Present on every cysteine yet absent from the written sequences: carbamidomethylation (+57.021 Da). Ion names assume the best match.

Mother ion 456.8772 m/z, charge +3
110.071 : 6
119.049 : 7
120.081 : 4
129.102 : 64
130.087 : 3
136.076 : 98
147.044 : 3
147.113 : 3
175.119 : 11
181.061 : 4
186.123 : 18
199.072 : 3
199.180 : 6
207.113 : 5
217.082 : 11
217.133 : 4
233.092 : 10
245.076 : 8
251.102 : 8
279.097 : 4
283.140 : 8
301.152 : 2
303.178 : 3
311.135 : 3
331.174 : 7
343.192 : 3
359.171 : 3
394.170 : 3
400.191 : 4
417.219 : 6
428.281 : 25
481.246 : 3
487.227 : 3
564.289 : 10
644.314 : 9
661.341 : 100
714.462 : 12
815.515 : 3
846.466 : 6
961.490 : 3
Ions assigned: y1 +R = 175.12; y2 +Q = 303.18; y3 +N = 417.22; y4 +F = 564.29; y5 +P = 661.34; y5^2 = 331.17; y7 +GK = 846.47; y8 +D = 961.49; y8^2 = 481.25; b2 +YD = 279.10; y3-17 = 400.19; y5-17 = 644.31; b7-18^2 = 394.17; a2 = 251.10; GK internal = 186.12; DE-28 internal = 217.08; DE internal = 245.08; DGK internal = 301.15; PFN internal = 359.17; PFNQ internal = 487.23; immonium F = 120.08; immonium Y = 136.08
Putative peptide: YDEDGKPFNQR (confidence 0.99)
Modifications: none
Theoretical neutral mass: 1367.6106 Da
Explained intensity: 65%
Bonds covered: 8 of 10
Precursor neutral mass: 1367.610 Da
Residues whose order the peaks leave open: Y1-D2, G5-K6

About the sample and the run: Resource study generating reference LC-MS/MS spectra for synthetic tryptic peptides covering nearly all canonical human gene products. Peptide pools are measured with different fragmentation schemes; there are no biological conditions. The sample: run type: standard. The technique used to fragment the peptides was HCD. The peptides are synthetic standards.